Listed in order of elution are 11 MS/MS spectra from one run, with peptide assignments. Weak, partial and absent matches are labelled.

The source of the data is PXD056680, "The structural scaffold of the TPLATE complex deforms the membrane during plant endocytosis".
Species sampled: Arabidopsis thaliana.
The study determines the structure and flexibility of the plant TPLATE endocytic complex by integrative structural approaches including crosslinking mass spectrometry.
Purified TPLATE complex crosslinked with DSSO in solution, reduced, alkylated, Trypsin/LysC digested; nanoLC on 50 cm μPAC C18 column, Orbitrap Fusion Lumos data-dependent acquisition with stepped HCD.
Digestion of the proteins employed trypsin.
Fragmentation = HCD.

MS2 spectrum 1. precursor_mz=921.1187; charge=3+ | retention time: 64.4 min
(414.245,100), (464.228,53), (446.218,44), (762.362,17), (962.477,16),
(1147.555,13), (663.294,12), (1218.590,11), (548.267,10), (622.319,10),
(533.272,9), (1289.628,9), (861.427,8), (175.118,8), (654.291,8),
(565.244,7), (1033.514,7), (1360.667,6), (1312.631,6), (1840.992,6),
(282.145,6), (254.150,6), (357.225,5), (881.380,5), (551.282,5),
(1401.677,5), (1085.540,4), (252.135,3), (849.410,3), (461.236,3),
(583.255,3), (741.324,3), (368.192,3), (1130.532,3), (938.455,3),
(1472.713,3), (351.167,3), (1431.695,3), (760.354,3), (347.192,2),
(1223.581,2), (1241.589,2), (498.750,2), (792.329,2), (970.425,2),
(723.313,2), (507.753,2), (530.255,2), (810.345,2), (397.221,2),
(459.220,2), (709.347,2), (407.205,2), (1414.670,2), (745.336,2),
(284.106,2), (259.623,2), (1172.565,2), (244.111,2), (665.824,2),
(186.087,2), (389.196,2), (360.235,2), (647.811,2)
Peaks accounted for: no ion series assigned
Best match: unidentified

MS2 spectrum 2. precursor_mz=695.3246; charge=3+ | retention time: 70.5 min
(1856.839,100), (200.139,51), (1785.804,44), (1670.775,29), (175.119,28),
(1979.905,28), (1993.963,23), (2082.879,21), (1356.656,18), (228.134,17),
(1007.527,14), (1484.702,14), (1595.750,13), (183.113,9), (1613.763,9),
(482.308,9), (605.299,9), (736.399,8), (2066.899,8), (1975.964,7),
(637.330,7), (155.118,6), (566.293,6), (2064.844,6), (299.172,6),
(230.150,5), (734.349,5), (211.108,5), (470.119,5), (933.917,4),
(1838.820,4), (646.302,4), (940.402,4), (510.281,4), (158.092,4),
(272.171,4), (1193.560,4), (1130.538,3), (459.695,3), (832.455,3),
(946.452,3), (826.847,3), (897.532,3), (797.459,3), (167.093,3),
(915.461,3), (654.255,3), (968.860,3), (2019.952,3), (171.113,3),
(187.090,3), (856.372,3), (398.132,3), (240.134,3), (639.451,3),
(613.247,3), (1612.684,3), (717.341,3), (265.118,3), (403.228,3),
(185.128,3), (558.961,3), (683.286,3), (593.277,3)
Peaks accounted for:
175.119	y1
403.228	y3
566.293	y4
637.330	y5
736.399	y6
1007.527	y8
605.299	y10^2
1356.656	y11
1484.702	y12
1613.763	y13
1785.804	y14
1856.839	y15
228.134	b2
299.172	b3
158.092	y1-NH3
734.349	y12-NH3^2
1595.750	y13-H2O
1838.820	y15-H2O
211.108	b2-NH3
200.139	a2
171.113	VA internal
185.128	LA internal
Best match: NLAD(cam)EQFSDRDVAYIDR
Confidence: tentative
Next best: NLADE(cam)QFSDRDVAYIDR (doubtful)

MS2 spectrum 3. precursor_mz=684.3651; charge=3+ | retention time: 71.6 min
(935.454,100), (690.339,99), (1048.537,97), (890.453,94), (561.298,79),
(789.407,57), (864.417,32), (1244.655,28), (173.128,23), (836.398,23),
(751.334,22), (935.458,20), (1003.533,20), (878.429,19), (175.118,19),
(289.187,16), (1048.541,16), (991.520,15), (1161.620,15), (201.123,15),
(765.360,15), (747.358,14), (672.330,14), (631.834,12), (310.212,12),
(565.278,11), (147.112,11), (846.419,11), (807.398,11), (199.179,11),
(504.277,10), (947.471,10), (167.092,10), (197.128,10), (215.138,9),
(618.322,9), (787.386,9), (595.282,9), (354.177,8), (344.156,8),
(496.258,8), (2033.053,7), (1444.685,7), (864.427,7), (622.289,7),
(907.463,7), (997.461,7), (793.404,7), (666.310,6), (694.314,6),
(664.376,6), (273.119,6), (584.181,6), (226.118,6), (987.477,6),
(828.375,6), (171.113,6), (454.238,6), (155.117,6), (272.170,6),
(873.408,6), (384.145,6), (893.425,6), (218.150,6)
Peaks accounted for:
147.112	y1
218.150	y2
289.187	y3
504.277	y5
561.298	y6
690.339	y7
789.407	y8
890.453	y9
1003.533	y10
171.113	b2
565.278	b5
622.289	b6
751.334	b7
864.417	b8
935.458	b9
1048.541	b10
1161.620	b11
631.834	b12^2
201.123	y2-NH3
672.330	y7-H2O
846.419	b8-H2O
1244.655	b12-H2O
907.463	a9
197.128	IT-H2O internal
215.138	IT internal
273.119	GSQ internal
344.156	GSQA internal
Best match: AVAEH(cam)GELALITVEGSQAAK
Confidence: tentative
Next best: AVAE(cam)HGELALITVEGSQAAK (doubtful)

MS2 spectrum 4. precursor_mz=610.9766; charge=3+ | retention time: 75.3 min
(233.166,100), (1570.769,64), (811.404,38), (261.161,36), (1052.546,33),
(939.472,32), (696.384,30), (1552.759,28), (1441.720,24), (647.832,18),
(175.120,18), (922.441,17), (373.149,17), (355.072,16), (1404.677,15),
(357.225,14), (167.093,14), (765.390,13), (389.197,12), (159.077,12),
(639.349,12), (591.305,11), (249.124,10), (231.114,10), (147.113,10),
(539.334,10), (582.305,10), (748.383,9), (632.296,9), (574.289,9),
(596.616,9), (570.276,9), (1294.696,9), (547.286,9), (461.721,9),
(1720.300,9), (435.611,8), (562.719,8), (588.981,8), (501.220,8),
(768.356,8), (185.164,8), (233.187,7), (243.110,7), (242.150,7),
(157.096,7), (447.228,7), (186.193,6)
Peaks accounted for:
147.113	y1
639.349	y5
696.384	y6
811.404	y7
939.472	y8
1052.546	y9
647.832	y11^2
1441.720	y12
1570.769	y13
261.161	b2
922.441	y8-NH3
461.721	y8-NH3^2
582.305	y10-NH3^2
1552.759	y13-H2O
233.166	a2
242.150	QL internal
243.110	NQ internal
Best match: FLEFNQLQDGGH(cam)QLK
Confidence: leaning
Next best: n/a

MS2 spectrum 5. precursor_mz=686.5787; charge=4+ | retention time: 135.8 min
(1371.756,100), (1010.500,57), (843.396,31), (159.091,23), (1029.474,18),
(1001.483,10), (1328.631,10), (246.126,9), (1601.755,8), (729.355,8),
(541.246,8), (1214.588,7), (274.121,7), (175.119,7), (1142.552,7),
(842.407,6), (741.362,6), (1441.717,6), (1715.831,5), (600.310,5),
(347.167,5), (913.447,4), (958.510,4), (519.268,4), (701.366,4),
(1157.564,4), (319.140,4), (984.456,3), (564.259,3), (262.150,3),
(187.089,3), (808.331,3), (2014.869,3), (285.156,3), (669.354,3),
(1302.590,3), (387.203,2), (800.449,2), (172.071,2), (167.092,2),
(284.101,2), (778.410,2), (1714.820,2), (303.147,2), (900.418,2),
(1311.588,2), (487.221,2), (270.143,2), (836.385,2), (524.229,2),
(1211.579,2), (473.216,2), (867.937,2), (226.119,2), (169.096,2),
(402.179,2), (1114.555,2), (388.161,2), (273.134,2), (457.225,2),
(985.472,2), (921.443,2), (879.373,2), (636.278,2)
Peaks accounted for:
175.119	y1
347.167	y3
541.246	y4
741.362	y6
842.407	y7
913.447	y8
457.225	y8^2
1010.500	y9
1157.564	y10
1214.588	y11
1328.631	y12
1441.717	y13
1601.755	y14
1714.820	y15
487.221	b5
600.310	b6
729.355	b7
843.396	b8
1029.474	b9
1142.552	b10
1302.590	b11
1311.588	y12-NH3
1001.483	a9
1114.555	a10
169.096	PA internal
172.071	NG internal
246.126	LC(cam)-CO internal
270.143	PAT internal
274.121	LC(cam) internal
285.156	ING internal
319.140	NGF internal
387.203	LC(cam)I internal
388.161	C(cam)IN internal
159.091	immonium W
Best match: RGADSLENWLC(cam)INGFPATSIH(cam)GDR
Confidence: leaning
Next best: n/a

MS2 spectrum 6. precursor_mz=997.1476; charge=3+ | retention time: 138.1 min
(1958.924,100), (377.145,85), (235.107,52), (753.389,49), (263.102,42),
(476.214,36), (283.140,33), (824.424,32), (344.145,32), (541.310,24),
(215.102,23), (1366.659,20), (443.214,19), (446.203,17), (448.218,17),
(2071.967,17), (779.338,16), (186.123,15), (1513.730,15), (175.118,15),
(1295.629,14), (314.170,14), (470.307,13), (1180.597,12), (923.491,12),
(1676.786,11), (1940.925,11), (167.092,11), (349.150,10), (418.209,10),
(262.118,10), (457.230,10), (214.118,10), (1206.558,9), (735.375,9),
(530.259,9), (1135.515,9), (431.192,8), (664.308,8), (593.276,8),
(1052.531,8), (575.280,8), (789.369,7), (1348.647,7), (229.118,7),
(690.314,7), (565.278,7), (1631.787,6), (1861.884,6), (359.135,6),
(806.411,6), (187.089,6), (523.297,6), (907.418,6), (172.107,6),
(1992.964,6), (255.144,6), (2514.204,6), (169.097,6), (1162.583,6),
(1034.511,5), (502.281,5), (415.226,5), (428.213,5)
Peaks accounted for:
541.310	y4
753.389	y6
824.424	y7
923.491	y8
1052.531	y9
1180.597	y10
1295.629	y11
1366.659	y12
1513.730	y13
1676.786	y14
1861.884	y16
1958.924	y17
2514.204	y22
263.102	b2
377.145	b3
476.214	b4
575.280	b5
690.314	b6
789.369	b7
523.297	y4-H2O
735.375	y6-H2O
806.411	y7-H2O
1034.511	y9-H2O
1162.583	y10-H2O
1348.647	y12-H2O
1940.925	y17-H2O
359.135	b3-H2O
235.107	a2
349.150	a3
448.218	a4
169.097	AP internal
186.123	NV-CO internal
214.118	NV internal
215.102	VD internal
229.118	VE internal
262.118	FN internal
283.140	PGQ internal
314.170	VVD internal
344.145	DVE internal
428.213	NVVD internal
443.214	VDVE internal
446.203	PGQY internal
457.230	DVEI internal
664.308	PGQYFA internal
Best match: DFNVVDVEIPGQYFADQEVAPDH(cam)TVK
Confidence: leaning
Next best: n/a

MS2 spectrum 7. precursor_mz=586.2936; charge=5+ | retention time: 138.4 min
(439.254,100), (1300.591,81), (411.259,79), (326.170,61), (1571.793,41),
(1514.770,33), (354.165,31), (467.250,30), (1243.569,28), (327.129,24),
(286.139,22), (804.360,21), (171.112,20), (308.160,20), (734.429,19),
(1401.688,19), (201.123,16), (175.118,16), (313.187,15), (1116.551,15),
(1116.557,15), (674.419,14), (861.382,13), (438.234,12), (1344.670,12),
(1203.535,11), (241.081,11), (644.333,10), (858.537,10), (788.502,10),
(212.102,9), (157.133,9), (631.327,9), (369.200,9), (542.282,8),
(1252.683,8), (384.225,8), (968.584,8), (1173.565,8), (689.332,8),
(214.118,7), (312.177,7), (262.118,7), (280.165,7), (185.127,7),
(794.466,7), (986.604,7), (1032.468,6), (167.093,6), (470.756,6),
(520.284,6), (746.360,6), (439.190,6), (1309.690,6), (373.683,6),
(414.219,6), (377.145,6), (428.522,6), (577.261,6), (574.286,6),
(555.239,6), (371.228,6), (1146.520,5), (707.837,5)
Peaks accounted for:
175.118	y1
369.200	y2
631.327	y4
746.360	y5
373.683	y5^2
861.382	y6
1203.535	y9
1300.591	y10
171.112	b2
286.139	b3
470.756	b9^2
520.284	b10^2
1252.683	b12
467.250	b13^3
1514.770	b14
308.160	b6-H2O^2
313.187	VVN internal
326.170	DIP internal
327.129	PND internal
377.145	NFD internal
439.254	LDIP internal
542.282	PHVAH internal
555.239	PNDID internal
Best match: GLDIPHVAHVVNFDLPNDIDDYVH(cam)R
Confidence: leaning
Next best: n/a

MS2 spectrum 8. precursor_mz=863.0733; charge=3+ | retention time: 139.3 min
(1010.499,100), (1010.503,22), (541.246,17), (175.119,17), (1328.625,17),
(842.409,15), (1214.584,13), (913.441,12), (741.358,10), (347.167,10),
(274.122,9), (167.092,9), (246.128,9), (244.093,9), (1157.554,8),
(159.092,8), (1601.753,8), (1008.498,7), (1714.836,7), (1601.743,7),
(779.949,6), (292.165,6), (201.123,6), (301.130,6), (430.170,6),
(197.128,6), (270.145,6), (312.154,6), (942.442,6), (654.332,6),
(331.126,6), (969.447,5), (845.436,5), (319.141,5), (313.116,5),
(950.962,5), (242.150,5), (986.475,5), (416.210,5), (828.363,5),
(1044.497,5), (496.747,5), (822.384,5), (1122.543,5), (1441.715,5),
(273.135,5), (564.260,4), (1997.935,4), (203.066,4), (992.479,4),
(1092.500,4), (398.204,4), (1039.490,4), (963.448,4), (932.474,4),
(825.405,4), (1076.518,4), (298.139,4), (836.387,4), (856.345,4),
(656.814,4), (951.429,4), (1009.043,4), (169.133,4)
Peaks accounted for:
175.119	y1
347.167	y3
541.246	y4
654.332	y5
741.358	y6
842.409	y7
913.441	y8
1010.503	y9
1157.554	y10
1214.584	y11
1328.625	y12
1441.715	y13
1601.753	y14
1714.836	y15
950.962	y16^2
244.093	b3
331.126	b4
986.475	b9
992.479	y9-H2O
496.747	y9-H2O^2
942.442	y16-NH3^2
1997.935	y17-NH3
313.116	b4-H2O
856.345	b8-NH3
969.447	b9-NH3
201.123	SL internal
203.066	DS internal
246.128	LC(cam)-CO internal
270.145	PAT internal
273.135	NW-CO internal
274.122	LC(cam) internal
301.130	NW internal
319.141	NGF internal
430.170	ENW internal
159.092	immonium W
Best match: GADSLENWLC(cam)INGFPATSIH(cam)GDR
Confidence: leaning
Next best: n/a

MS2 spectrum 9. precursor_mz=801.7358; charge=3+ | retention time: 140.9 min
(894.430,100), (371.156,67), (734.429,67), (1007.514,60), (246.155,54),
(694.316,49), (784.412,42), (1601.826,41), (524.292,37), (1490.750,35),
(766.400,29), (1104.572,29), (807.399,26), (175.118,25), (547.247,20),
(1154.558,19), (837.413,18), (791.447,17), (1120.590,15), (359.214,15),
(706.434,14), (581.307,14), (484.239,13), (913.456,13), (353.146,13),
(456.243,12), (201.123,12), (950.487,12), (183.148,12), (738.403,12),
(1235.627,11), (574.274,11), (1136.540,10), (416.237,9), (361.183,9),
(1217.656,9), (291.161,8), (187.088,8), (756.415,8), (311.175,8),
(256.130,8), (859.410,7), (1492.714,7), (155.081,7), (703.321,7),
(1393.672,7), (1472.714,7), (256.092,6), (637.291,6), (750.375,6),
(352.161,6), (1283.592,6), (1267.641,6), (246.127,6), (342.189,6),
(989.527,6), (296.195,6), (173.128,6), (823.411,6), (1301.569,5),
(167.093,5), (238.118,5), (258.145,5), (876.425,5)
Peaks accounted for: no ion series assigned
Best match: no peptide assigned

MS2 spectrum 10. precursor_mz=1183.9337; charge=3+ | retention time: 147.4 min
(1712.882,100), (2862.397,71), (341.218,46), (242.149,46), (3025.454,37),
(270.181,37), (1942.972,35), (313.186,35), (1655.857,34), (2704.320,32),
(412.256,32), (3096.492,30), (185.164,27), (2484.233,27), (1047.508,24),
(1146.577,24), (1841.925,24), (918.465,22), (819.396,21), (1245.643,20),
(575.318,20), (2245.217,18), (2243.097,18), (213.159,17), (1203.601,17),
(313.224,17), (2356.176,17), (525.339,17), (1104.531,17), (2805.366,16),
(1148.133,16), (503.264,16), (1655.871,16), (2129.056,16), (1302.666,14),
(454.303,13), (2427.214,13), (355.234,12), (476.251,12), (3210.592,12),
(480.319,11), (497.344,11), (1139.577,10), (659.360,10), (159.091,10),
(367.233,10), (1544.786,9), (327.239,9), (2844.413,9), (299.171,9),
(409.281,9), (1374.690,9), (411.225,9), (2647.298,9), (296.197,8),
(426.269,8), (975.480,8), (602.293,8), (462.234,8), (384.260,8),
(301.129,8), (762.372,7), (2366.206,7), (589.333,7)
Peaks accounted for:
503.264	y4
659.360	y5
819.396	y6
918.465	y7
1104.531	y8
1203.601	y9
1302.666	y10
1544.786	y12
1712.882	y14
1841.925	y15
1942.972	y16
2129.056	y17
2243.097	y18
2356.176	y19
2427.214	y20
2484.233	y21
2647.298	y22
2704.320	y23
2805.366	y24
2862.397	y25
3025.454	y26
3096.492	y27
213.159	b2
270.181	b3
341.218	b4
454.303	b5
525.339	b6
185.164	a2
313.224	a4
497.344	a6
242.149	IGA internal
299.171	ALN internal
301.129	NW internal
313.186	GALA internal
355.234	IGAL internal
411.225	EPAL internal
159.091	immonium W
Best match: VIGALAYGTGYGALNWTEPALEVVE(cam)VC(cam)RPC(cam)VK
Confidence: doubtful
Next best: VIGALAYGTGYGALNWTEPALE(cam)VVEVC(cam)RPC(cam)VK (doubtful); VIGALAYGTGYGALNWTE(cam)PALEVVEVC(cam)RPC(cam)VK (doubtful)

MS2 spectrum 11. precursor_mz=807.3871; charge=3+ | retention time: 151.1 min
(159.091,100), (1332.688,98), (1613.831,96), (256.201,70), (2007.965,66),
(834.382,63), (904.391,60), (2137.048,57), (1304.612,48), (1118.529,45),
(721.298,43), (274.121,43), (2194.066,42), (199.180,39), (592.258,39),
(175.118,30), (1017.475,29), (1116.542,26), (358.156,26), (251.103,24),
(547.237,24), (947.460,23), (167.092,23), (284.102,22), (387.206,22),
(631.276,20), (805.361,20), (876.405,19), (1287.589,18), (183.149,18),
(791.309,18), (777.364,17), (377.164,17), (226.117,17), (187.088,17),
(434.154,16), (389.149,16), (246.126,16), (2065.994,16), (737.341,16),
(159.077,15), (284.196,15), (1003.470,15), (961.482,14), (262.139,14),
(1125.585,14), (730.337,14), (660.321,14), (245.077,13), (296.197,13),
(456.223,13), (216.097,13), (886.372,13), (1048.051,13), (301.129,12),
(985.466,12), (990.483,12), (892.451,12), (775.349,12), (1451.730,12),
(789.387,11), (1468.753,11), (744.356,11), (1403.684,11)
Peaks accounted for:
262.139	y2
377.164	y3
592.258	y5
721.298	y6
834.382	y7
947.460	y8
1118.529	y10
1304.612	y11
1403.684	y12
274.121	b2
387.206	b3
547.237	b4
660.321	b5
775.349	b6
904.391	b7
1017.475	b8
1116.542	b9
1287.589	y11-NH3
886.372	b7-H2O
246.126	a2
284.196	GLL internal
389.149	C(cam)LD internal
434.154	C(cam)LC(cam) internal
159.091	immonium W
Best match: IC(cam)LC(cam)LDEIVWNGLLENTDKD
Confidence: confident
Next best: n/a
Molecular formula: C104H166N26O36S2 | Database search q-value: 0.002